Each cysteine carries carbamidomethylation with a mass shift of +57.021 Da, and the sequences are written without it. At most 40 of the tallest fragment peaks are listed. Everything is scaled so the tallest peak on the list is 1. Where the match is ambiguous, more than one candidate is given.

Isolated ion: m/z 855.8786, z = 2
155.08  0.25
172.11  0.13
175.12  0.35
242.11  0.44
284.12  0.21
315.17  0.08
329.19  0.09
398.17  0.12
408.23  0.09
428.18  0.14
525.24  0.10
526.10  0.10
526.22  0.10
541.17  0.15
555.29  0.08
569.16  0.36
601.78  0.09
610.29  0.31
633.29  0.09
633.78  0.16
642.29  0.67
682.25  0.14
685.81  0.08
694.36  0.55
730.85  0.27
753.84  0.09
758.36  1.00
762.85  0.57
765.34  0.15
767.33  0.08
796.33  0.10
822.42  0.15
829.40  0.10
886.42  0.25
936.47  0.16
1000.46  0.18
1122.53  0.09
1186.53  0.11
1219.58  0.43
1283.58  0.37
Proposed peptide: GEPGSPGENGAPGQM[Oxidation]GPR
Estimated probability: 99%
Modified residues: oxidation on M15; Elemental formula: C68H107N23O27S; Calculated monoisotopic mass: 1709.7427 Da; Matched intensity: 83%; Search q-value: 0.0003; Order not fixed by the main ion series: G1-E2, G7-E8, P12-M15, G16-P17
Marked peaks:
155.08 int. PG
175.12 y1
242.11 int. PGS
284.12 b3
329.19 y3
398.17 int. PGEN
428.18 b5
525.24 b6
526.22 int. PGENGA
610.29 y13-CH4SO++
633.29 y13-H2O++
633.78 y13-NH3++
642.29 y13++
685.81 y14++
694.36 y7-CH4SO
730.85 y16-CH4SO++
753.84 y16-H2O++
758.36 y7
762.85 y16++
822.42 y9-CH4SO
829.40 y8
886.42 y9
936.47 y10-CH4SO
1000.46 y10
1122.53 y12-CH4SO
1186.53 y12
1219.58 y13-CH4SO
1283.58 y13

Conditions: Sample origin: Canis lupus familiaris. Recorded for this sample: strain: adipose-derived mesenchymal stem cells; material: secretome (conditioned culture medium); health: healthy donor; medium: serum-free DMEM low glucose, 48 h; extract: TCA/deoxycholate protein precipitation, trypsin digest. Protease for the digest: trypsin. Spectra were acquired on Q Exactive Plus.